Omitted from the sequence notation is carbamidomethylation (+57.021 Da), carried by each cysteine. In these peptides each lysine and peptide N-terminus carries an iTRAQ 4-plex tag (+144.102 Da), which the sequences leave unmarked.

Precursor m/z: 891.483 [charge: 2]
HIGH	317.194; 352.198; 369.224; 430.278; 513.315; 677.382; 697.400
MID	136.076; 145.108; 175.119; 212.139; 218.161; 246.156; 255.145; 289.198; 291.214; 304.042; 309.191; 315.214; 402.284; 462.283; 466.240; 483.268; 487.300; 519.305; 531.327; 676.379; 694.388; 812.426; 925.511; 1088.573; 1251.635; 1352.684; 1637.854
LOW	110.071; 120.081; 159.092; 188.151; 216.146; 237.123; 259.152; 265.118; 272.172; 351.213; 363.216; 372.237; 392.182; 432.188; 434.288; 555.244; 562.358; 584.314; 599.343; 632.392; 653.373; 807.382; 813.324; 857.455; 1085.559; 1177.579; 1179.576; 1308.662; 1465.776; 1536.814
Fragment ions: 175.119: y1 +R; 272.172: y2 +P; 369.224: y3 +P; 483.268: y4 +N; 584.314: y5 +T; 697.400: y6 +I; 812.426: y7 +D; 925.511: y8 +L; 1088.573: y9 +Y; 1251.635: y10 +Y; 1352.684: y11 +T; 1465.776: y12 +L; 1536.814: y13 +A; 246.156: b1 +T; 317.194: b2 +A; 430.278: b3 +L; 531.327: b4 +T; 694.388: b5 +Y; 857.455: b6 +Y; 1085.559: b8 +LD; 255.145: y2-NH3; 351.213: y3-H2O; 352.198: y3-NH3; 466.240: y4-NH3; 513.315: b4-H2O; 676.379: b5-H2O; 218.161: a1; 289.198: a2; 402.284: a3; 237.123: internal-TY-CO; 265.118: internal-TY; 392.182: internal-YLD; 555.244: internal-YYLD; 136.076: Imm-Y; 145.108: tag ion
Candidates, best first:
* TALTYYLDITNPPR (99%)
PTMs: only the fixed ones | Chemical formula: C79[13C]3H128N19[15N]O24 | Cleavages seen: 13 of 13 | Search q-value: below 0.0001 | Protein match: NADPH--cytochrome P450 reductase (Por, P37040) | Species: Mus musculus | Neutral mass: 1780.951 Da

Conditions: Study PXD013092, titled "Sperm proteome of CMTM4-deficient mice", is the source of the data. The sample analysed here came from Mus musculus. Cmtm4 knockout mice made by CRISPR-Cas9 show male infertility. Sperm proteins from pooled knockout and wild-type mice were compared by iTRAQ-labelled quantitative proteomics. Proteins were proteolysed with trypsin. The data come from Q Exactive.